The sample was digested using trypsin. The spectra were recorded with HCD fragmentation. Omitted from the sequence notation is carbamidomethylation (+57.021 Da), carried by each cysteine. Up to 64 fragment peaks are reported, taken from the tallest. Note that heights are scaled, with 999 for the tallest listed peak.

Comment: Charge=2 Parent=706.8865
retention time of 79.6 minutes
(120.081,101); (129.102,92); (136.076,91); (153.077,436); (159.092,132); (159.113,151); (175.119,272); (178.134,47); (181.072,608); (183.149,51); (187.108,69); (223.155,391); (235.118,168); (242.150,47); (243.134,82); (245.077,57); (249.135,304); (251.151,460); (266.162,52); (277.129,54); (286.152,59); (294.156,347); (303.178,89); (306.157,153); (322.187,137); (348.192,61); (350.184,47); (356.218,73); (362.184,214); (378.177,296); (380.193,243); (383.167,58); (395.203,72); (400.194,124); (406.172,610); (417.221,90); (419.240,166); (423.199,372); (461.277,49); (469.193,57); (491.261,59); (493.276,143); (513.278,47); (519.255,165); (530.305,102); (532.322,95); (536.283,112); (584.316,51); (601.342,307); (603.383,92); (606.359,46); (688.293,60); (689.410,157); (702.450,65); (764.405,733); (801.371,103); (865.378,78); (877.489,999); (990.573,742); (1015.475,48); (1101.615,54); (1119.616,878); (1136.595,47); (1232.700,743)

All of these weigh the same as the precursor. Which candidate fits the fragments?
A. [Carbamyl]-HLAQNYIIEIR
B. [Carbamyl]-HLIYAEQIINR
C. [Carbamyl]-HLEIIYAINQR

Candidate C, [Carbamyl]-HLEIIYAINQR. The counts of b and y ions that match are 5 for A, 5 for B and 14 for C.

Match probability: 99%
Annotated peaks:
mz,ion
136.076,immonium Y
153.077,a_1
175.119,y_1
181.072,b_1
243.134,int. LE
266.162,a_2
286.152,y_2-NH3
294.156,b_2
303.178,y_2
348.192,int. IYA
356.218,int. LEI
395.203,a_3
400.194,y_3-NH3
417.221,y_3
423.199,b_3
461.277,int. IIYA
513.278,y_4-NH3
530.305,y_4
536.283,b_4
584.316,y_5-NH3
601.342,y_5
764.405,y_6
877.489,y_7
990.573,y_8
1101.615,y_9-H2O
1119.616,y_9
1232.700,y_10